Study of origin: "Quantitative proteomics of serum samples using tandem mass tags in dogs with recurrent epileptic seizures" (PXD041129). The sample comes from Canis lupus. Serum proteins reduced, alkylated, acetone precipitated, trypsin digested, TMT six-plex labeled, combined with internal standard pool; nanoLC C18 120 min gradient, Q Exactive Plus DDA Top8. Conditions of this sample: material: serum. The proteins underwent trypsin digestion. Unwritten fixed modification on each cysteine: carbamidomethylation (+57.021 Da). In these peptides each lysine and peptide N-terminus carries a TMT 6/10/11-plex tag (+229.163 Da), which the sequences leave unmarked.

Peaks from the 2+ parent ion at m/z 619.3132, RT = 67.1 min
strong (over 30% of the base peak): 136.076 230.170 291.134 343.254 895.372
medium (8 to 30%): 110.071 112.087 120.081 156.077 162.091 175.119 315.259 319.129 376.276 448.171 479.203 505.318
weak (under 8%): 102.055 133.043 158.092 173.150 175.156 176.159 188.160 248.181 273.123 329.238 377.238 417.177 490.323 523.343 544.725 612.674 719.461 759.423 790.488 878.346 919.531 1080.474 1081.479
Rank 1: LPGFDSCGR
P(correct): 90%
Mods: only the fixed ones; Chemical formula: C50[13C]4H85N14[15N]O16S; Explained intensity: 52%; Order not shown by the fragments: P2-D5, S6-G8
Fragment ions: {"y1+": 175.119, "y4+": 479.203, "y8+": 895.372, "b1+": 343.254, "b5+": 759.423, "y1-NH3+": 158.092, "y8-NH3+": 878.346, "a1+": 315.259, "internal PGFD": 417.177, "immonium R-NH3": 112.087, "immonium F": 120.081, "immonium C(cam)": 133.043, "whole tag": 230.170}